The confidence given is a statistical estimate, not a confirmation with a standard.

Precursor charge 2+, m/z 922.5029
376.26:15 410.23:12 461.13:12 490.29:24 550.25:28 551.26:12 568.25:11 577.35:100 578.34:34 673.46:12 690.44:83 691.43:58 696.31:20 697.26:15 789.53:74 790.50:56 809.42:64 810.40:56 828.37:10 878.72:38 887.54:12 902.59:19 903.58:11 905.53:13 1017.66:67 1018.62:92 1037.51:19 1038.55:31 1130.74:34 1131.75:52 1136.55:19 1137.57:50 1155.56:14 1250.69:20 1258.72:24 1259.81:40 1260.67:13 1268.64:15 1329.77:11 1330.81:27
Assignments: 376.26 = y1 | 490.29 = y2 | 577.35 = y3 | 690.44 = y4 | 789.53 = y5 | 902.59 = y6 | 1017.66 = y7 | 1130.74 = y8 | 1258.72 = y9 | 1329.77 = y10 | 673.46 = y4-NH3 | 410.23 = b4-H2O | 568.25 = b6-H2O | 696.31 = b7-H2O | 1037.51 = b10-H2O | 1136.55 = b11-H2O | 1137.57 = b11-NH3 | 1250.69 = b12-NH3 | 809.42 = y13^2 or b8-H2O | 578.34 = y3 13C | 903.58 = y6 13C
Proposed peptides: {"EPNSSAQIDIVISNK(tmt)": "99%"}
Molecular formula: C76[13C]4H135N20[15N]O28
Mass error: +1.2 ppm
Explained intensity: 55%
Bonds covered: 10 of 14
Precursor neutral mass: 1842.991 Da

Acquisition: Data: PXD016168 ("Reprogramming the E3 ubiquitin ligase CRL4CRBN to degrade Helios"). The analysed material came from Homo sapiens. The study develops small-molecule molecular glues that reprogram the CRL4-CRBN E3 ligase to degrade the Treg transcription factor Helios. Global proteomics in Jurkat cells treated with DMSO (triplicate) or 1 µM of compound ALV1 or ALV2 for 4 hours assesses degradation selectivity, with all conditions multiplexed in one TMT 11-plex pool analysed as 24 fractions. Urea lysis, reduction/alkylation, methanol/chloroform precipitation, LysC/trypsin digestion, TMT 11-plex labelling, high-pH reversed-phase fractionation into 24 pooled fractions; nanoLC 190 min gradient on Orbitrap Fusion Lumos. Conditions of this sample: run type: fraction series; strain: Jurkat; material: cells; health: T-cell acute lymphoblastic leukemia cell line; time: 4 hours; tmt channels: vehicle (DMSO) x3, ALV1 1 µM, ALV2 1 µM; fraction: 7. The digestion used trypsin. Instrument and fragmentation method: Orbitrap Fusion Lumos, CID. Expect fragment mass errors of up to 0.5 m/z.